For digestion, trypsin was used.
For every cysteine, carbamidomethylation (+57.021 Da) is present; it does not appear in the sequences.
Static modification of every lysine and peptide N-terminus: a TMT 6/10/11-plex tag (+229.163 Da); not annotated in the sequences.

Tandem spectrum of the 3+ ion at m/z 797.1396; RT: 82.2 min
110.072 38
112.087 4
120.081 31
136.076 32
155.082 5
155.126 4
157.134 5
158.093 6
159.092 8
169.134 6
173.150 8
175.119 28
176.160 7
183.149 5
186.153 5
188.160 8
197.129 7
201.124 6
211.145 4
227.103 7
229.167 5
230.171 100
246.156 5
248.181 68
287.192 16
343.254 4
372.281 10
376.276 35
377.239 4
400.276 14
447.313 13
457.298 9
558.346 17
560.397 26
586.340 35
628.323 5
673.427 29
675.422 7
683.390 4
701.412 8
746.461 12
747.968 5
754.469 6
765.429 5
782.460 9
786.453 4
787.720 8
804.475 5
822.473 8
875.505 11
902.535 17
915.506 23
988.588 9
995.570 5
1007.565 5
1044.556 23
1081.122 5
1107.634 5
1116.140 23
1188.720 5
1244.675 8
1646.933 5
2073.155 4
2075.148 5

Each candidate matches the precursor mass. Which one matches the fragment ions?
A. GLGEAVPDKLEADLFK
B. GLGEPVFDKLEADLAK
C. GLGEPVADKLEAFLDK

B, which is GLGEPVFDKLEADLAK.

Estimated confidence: 99%
Peak labels: 120.081 F immonium | 169.134 internal PV-28 | 197.129 internal PV | 227.103 internal EP | 230.171 cleaved tag | 287.192 b1 | 372.281 a2 | 376.276 y1 | 400.276 b2 | 447.313 y2 | 457.298 b3 | 558.346 a4 | 560.397 y3 | 586.340 b4 | 673.427 y8^2+ | 675.422 y4 | 683.390 b5 | 701.412 b9^2+ | 746.461 y5 | 754.469 a6 | 782.460 b6 | 804.475 y10^2+ | 822.473 b11^2+ | 875.505 y6 | 902.535 y12^2+ | 915.506 b13^2+ | 988.588 y7 | 995.570 y14^2+ | 1007.565 b15^2+ | 1044.556 b8